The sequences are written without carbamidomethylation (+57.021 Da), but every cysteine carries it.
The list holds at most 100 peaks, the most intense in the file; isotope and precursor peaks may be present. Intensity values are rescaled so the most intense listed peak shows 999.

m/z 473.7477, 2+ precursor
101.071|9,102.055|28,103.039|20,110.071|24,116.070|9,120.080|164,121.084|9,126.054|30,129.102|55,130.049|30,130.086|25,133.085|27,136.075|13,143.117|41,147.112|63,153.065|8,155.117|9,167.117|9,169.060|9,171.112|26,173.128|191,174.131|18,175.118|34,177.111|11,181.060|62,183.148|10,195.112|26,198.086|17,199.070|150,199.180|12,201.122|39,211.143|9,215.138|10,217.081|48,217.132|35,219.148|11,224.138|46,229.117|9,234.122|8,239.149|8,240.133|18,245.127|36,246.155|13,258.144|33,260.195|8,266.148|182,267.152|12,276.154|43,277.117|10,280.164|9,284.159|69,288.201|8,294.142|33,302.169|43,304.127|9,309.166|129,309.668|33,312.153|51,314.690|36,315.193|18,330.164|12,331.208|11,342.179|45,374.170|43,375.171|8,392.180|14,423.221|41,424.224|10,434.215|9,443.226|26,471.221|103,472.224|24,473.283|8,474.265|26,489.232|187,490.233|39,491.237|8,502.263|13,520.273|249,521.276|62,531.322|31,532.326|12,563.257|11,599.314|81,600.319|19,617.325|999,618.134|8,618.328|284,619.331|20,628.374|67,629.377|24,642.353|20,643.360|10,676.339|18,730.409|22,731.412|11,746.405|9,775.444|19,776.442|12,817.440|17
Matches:
#1 (+42.01)-SSLPPFEK (0.99)
Precursor mass error: +0.1 ppm | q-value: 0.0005 | Source protein: phosphoenolpyruvate carboxykinase (GTP) (LOC116303070, A0A6P8IMW7) | Protein positions: 31-38
Peak labels: 617.325 y5+, 618.328 y5+ isotope, 520.273 y4+, 173.128 internal SL-CO, 120.080 immonium F, 199.070 b2-H2O+, 309.166 y5++, 471.221 internal PPFE, 599.314 y5-H2O+, 147.112 y1+, 521.276 y4+ isotope, 129.102 y1-H2O+, 312.153 b3-H2O+, 217.081 b2+, 342.179 internal PPF, 276.154 y2+, 374.170 internal PFE, 302.169 a3+, 423.221 y3+, 201.122 internal SL, 245.127 internal PF, 217.132 internal PF-CO, 309.668 y5++ isotope, 258.144 y2-H2O+, 130.049 b1+, 102.055 a1+, 195.112 internal PP, 130.086 y1-NH3+, 472.224 internal PPFE isotope, 730.409 y6+, 619.331 y5+ 2nd isotope, 600.319 y5-H2O+ isotope, 174.131 internal SL-CO isotope, 817.440 y7+, 502.263 y4-H2O+, 330.164 b3+, 731.412 y6+ isotope, 277.117 internal FE, 424.224 y3+ isotope, 183.148 internal LP-CO, 167.117 internal PP-CO, 121.084 immonium F isotope, 211.143 internal LP, 375.171 internal PFE isotope

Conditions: Material from Actinia fragacea was analysed. Recorded for this sample: extract: SDT buffer protein extract, trypsin digest. The digesting enzyme was trypsin. These spectra were measured on Q Exactive HF.